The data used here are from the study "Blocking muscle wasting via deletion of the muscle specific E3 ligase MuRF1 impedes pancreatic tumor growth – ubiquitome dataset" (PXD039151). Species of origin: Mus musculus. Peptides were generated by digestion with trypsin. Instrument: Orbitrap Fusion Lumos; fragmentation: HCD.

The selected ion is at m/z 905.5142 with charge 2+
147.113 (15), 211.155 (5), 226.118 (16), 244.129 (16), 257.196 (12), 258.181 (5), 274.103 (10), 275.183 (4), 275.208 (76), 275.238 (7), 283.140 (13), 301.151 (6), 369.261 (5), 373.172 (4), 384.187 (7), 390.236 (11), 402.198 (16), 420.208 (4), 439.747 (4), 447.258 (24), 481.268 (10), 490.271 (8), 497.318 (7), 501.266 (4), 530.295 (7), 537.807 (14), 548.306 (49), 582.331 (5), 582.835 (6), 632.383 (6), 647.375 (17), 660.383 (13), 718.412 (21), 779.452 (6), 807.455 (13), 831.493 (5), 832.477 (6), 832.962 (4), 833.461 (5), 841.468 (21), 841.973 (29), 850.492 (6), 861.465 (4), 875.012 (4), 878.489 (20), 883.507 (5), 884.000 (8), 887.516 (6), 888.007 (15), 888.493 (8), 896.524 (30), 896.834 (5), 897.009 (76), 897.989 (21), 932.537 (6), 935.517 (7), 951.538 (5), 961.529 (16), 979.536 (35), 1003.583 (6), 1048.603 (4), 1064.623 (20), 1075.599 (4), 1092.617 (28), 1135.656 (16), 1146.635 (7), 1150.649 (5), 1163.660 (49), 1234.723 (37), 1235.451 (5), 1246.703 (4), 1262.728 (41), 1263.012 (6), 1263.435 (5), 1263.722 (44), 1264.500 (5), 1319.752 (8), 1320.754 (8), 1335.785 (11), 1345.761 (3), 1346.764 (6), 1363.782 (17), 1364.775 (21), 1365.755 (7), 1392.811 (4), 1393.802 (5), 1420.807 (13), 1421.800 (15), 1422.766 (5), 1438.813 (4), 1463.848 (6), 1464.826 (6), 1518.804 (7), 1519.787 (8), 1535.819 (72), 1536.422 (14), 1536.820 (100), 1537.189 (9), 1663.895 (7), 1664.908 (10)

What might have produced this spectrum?
  RVIQYFATIAVTGDKK: high, 99%

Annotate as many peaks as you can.
147.113,y1
244.129,internal DK
257.196,y2-H2O
258.181,y2-NH3
274.103,internal TGD
275.208,y2
301.151,internal GDK
369.261,b3
373.172,internal VTGD
390.236,y3
402.198,internal TGDK
447.258,y4
481.268,b8-H2O++
490.271,b8++
497.318,b4
530.295,y5-H2O
537.807,b9-H2O++
548.306,y5
582.331,b10++
582.835,b10++ M+1
647.375,y6
660.383,b5
718.412,y7
779.452,a6
807.455,b6
831.493,y8
850.492,a7
861.465,b7-NH3
878.489,b7
896.524,precursor-H2O++
897.009,precursor-NH3++
932.537,y9
951.538,a8
961.529,b8-H2O
979.536,b8
1003.583,y10
1064.623,a9
1075.599,b9-NH3
1092.617,b9
1135.656,a10
1146.635,b10-NH3
1150.649,y11
1163.660,b10
1234.723,a11
1262.728,b11
1263.722,b11 M+1
1335.785,a12
1345.761,b12-H2O
1346.764,b12-NH3
1363.782,b12
1364.775,b12 M+1
1420.807,b13
1421.800,b13 M+1
1518.804,b14-NH3
1535.819,b14
1536.820,y14-H2O
1663.895,b15
1664.908,b15 M+1

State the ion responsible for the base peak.
m/z: 1536.820 | Ion: y14-H2O | Description: the last 14 residues (IQYFATIAVTGDKK), charge 1+ after loss of water

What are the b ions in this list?
b3, b4, b5, b6, b7, b8, b9, b10, b11, b12, b13, b14 and b15.

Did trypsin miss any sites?
Count: 2. Location: after R1 and K15.